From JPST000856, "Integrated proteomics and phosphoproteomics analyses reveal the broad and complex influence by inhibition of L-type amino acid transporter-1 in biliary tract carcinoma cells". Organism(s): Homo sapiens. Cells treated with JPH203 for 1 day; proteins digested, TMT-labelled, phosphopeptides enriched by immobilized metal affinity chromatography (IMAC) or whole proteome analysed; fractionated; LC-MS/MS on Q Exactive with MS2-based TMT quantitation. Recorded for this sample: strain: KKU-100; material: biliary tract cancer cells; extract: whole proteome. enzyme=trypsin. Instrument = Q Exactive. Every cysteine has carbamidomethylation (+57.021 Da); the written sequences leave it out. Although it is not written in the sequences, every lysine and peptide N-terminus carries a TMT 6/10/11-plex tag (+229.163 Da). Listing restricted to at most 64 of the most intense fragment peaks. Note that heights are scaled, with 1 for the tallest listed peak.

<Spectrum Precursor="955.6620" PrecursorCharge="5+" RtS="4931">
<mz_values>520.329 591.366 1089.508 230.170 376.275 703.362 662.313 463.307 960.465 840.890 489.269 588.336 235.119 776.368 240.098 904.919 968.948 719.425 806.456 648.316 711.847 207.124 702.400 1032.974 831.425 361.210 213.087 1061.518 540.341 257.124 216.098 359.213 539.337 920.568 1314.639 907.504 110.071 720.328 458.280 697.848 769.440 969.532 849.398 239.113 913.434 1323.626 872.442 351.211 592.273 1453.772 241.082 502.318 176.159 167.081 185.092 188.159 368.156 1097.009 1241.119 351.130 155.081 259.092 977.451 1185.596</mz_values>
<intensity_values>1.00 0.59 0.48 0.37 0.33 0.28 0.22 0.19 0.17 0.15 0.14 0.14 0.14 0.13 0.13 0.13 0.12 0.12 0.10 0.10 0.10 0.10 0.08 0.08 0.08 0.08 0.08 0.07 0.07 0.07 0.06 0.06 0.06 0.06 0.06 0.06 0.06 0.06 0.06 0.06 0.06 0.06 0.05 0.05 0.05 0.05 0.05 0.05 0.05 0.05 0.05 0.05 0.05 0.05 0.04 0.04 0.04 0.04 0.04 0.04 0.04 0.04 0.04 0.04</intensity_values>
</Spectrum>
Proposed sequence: MQVDQEEPHVEEQQQQTPAENKAESEEMETSQAGSK
ID confidence: 0.99
Chemical formula: C188[13C]12H320N51[15N]3O76S2
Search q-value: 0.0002
Source protein: Heat shock 70 kDa protein 4 (HSPA4, P34932)
Residues: 522-557
Residues the ladder does not order: P8-H9, P18-E29
Explained peaks:
m/z 110.071: immonium H
m/z 207.124: int. PH-CO
m/z 216.098: int. SQ
m/z 230.170: cleaved tag
m/z 235.119: int. PH
m/z 241.082: int. EE-H2O
m/z 257.124: int. QQ
m/z 259.092: int. EE
m/z 351.211: y5-H2O^2+
m/z 361.210: b1
m/z 376.275: y1
m/z 463.307: y2
m/z 489.269: b2
m/z 502.318: y3-H2O
m/z 520.329: y3
m/z 588.336: b3
m/z 591.366: y4
m/z 592.273: int. PHVEE
m/z 662.313: b9^2+
m/z 702.400: y5-NH3
m/z 703.362: b4
m/z 711.847: b10^2+
m/z 719.425: y5
m/z 720.328: int. PHVEEQ
m/z 769.440: int. PAENK
m/z 776.368: b11^2+
m/z 806.456: y6
m/z 831.425: b5
m/z 840.890: b12^2+
m/z 904.919: b13^2+
m/z 907.504: y7
m/z 960.465: b6
m/z 968.948: b14^2+
m/z 1032.974: b15^2+
m/z 1061.518: a7
m/z 1089.508: b7
m/z 1097.009: b16^2+
m/z 1241.119: y19^2+
m/z 1323.626: b9